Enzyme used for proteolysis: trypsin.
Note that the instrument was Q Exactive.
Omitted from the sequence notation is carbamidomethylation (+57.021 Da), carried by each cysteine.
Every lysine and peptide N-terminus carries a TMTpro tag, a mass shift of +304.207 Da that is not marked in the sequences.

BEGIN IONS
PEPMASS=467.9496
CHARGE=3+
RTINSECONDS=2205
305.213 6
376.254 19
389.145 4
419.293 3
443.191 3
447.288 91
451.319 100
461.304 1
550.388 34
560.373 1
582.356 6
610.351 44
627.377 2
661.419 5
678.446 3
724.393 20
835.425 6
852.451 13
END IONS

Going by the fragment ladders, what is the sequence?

Neutral precursor mass: 1400.827 Da, from m/z 467.9496 at charge 3+.

y series, reading in from the C-terminus, initial value water plus a proton (19.018):
y1 451.319: +432.301 = K(+304.21)
y2 550.388: +99.069 = V
y3 678.446: +128.058 = Q
What is left from the last y ion to MH+: 723.39 = a gap of unknown composition

b ladder (N-terminus first), start = proton (1.007):
b1 376.254: +375.247 = A with the terminal +304.21
b2 447.288: +71.034 = A
b3 610.351: +163.063 = Y
b4 724.393: +114.042 = N
b5 852.451: +128.058 = Q
(MH+ - H2O) less the final b ion: 531.37 = a gap, perhaps K(+304.21) + V

The matched peptide reads AAYNQVK and has a calculated mass of 1400.827 Da.

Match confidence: 0.99
Peaks accounted for: 305.213 cleaved tag | 376.254 b1 | 419.293 a2 | 447.288 b2 | 451.319 y1 | 550.388 y2 | 582.356 a3 | 610.351 b3 | 661.419 y3-NH3 | 678.446 y3 | 724.393 b4 | 835.425 b5-NH3 | 852.451 b5